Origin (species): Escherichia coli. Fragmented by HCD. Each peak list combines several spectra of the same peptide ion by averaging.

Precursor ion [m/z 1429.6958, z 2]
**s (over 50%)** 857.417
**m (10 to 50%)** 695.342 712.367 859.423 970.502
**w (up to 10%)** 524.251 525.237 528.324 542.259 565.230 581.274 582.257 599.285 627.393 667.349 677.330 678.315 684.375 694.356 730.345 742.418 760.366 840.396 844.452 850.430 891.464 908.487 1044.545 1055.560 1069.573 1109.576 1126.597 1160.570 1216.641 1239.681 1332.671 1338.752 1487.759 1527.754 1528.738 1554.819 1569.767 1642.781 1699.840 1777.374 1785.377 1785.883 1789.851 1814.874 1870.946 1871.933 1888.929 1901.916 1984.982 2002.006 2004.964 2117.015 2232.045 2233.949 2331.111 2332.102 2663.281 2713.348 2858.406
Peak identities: 760.37 y7 | 857.42 y8 | 970.50 y9 | 1069.57 y10 | 1216.64 y11 | 1487.76 y14 | 1699.84 y16 | 850.43 y16 2+ | 1814.87 y17 | 1901.92 y18 | 2117.02 y20 | 2232.05 y21 | 2331.11 y22 | 528.32 b5 | 627.39 b6 | 742.42 b7 | 1044.55 b10 | 1527.75 b15 | 1642.78 b16 | 1789.85 b17 | 1888.93 b18 | 2002.01 b19 | 840.40 y8-NH3 | 1870.95 b18-H2O | 1984.98 b19-NH3 | 2858.41 precursor | 1528.74 b15 M+1 | 1871.93 b18-H2O M+1 | 2332.10 y22 M+1
Top hit: PVFAIVDTNSDPDGVDFVIPGNDDAIR, confident
Chemical formula: C126H192N32O44; Calculated mass: 2857.3770 Da; Protein match: Small ribosomal subunit protein uS2 (rpsB, P0A7V0); Organism: Escherichia coli